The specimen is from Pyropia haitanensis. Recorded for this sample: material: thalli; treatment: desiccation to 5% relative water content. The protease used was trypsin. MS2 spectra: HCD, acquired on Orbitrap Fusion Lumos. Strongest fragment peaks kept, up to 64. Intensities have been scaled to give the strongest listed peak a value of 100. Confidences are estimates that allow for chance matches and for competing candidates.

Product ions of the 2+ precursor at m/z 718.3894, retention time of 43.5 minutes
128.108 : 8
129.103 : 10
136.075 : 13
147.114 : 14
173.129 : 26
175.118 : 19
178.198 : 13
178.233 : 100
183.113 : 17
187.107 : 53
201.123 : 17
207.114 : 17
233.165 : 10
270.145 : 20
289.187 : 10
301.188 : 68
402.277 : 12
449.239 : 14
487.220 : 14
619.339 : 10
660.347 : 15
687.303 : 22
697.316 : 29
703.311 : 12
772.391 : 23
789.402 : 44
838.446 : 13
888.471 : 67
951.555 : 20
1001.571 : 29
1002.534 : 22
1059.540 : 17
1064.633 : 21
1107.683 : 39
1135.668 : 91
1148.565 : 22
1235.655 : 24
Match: VTSFLVEEEIAAK [0.99]
PTMs: none
Theoretical neutral mass: 1434.7606 Da
Share of listed intensity explained: 33%
Backbone bonds with an ion: 8 of 12
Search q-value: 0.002
From protein: Uncharacterized protein (I4F81_006661, A0ACC3C2X3)
Protein positions: 159-171
Measured neutral mass: 1434.764 Da
Peak labels:
y1	147.114
y3	289.187
y4	402.277
y6	660.347
y7	789.402
y8	888.471
y9	1001.571
y11	1235.655
b2	201.123
y1-H2O	129.103
b2-H2O	183.113
b3-H2O	270.145
a2	173.129
internal TSFL	449.239